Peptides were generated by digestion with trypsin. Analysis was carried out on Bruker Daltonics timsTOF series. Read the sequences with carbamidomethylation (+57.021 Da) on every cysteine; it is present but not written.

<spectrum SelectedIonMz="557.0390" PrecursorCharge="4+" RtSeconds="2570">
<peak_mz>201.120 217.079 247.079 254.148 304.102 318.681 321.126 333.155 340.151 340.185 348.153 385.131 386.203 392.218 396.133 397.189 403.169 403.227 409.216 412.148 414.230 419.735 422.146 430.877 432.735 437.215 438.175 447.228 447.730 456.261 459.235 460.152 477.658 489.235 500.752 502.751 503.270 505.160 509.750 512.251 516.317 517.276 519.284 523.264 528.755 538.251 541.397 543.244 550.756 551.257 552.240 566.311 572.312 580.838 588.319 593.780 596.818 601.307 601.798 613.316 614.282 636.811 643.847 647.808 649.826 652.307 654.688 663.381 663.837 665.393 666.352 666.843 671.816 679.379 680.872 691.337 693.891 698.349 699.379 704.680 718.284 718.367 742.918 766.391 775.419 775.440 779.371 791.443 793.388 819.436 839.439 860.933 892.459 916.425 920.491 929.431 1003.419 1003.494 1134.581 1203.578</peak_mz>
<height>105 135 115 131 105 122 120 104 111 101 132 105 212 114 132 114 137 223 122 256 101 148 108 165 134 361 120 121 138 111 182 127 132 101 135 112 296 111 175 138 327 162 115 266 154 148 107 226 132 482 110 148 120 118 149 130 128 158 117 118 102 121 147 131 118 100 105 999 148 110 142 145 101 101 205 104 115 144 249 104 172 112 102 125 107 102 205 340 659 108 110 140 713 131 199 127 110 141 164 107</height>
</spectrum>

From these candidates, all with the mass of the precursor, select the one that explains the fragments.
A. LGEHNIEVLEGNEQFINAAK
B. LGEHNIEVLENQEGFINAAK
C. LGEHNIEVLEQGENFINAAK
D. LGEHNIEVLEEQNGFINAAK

The answer is A.

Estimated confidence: almost certain, 99%
Fragment matches:
| m/z | ion |
|---|---|
| 403.23 | y4 |
| 516.32 | y5 |
| 663.38 | y6 |
| 791.44 | y7 |
| 920.49 | y8 |
| 704.68 | y19^3 |
| 437.22 | b4 |
| 551.26 | b5 |
| 793.39 | b7 |
| 397.19 | b7^2 |
| 892.46 | b8 |
| 503.27 | b9^2 |
| 1134.58 | b10 |
| 201.12 | y2-17 |
| 386.20 | y4-17 |
| 1203.58 | y11-17 |
| 601.80 | y11-18^2 |
| 523.26 | a5 |
| 438.18 | GEHN internal |